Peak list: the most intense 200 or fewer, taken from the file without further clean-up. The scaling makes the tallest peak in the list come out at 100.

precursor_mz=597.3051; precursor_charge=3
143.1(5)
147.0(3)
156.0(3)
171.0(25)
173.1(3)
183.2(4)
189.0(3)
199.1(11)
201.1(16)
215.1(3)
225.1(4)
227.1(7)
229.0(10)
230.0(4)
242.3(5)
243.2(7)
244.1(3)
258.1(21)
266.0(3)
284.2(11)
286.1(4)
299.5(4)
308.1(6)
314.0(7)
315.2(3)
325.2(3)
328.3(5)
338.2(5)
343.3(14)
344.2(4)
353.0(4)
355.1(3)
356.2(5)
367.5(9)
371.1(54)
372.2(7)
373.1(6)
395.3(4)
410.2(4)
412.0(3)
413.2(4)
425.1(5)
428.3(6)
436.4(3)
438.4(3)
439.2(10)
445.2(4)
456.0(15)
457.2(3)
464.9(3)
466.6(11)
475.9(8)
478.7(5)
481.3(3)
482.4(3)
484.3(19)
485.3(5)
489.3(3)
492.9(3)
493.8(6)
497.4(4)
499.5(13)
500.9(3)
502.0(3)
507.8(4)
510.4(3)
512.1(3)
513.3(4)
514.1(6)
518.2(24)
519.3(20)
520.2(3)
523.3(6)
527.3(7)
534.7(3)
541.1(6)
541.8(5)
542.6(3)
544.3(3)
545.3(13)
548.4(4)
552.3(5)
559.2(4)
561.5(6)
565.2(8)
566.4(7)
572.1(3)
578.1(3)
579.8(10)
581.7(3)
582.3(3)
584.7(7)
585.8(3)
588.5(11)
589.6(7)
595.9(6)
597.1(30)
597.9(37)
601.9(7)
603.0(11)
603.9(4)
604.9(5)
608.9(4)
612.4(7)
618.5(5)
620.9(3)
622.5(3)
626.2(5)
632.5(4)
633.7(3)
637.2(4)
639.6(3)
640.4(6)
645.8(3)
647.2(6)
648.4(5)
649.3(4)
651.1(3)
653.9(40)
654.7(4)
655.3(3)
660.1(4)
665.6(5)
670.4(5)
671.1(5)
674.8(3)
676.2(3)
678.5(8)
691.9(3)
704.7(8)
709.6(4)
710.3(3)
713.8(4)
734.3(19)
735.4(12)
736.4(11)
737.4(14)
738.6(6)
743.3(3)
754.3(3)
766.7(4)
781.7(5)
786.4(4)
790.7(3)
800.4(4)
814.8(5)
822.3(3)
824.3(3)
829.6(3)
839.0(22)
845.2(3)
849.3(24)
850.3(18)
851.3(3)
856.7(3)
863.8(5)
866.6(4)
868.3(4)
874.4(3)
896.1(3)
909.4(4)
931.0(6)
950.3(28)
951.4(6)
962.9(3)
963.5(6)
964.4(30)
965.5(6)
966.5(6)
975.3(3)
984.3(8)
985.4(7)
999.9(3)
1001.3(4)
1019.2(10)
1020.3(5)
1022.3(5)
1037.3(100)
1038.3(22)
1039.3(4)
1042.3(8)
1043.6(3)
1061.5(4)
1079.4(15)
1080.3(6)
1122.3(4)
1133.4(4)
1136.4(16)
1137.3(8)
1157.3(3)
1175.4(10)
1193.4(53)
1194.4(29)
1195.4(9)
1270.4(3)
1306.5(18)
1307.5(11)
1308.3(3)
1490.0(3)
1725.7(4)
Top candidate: IGAEILGVSTDSEFSHK
Conf.: confident, 99%
Modified residues: none; Formula: C78H124N20O28; Monoisotopic mass: 1788.8894 Da; Precursor mass error: +2.3 ppm; Intensity explained: 36%; From protein: Antioxidant, AhpC/TSA family (HMPREF0389_00768, D6GPZ4); Residues: 68-84; Species: Filifactor alocis; Neutral mass: 1788.893 Da; Order not fixed by the main ion series: A3-I5, F14-S15
Peak identities:
1037.3,y9
371.1,y3 or b4
1193.4,y11
653.9,y12++
1194.4,y11 isotope
950.3,y8
171.0,b2
849.3,y7
518.2,y4
839.0,y16++
1038.3,y9 isotope
484.3,b5
734.3,y6
1306.5,y12
1136.4,y10
284.2,y2
1307.5,y12 isotope
466.6,y8-H2O++
1175.4,y11-H2O
367.5,y6++
1137.3,y10 isotope
951.4,y8 isotope
647.2,y5
485.3,b5 isotope
147.0,y1

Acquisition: Sample from Filifactor alocis. Sample details: material: cells; medium: fastidious anaerobe agar; time: 3 days; extract: tryptic digest (PreOmics iST). Cleavage enzyme: trypsin. Fragment spectra were generated by HCD and measured on Orbitrap Fusion. Fragment m/z values are accurate only to about 0.5.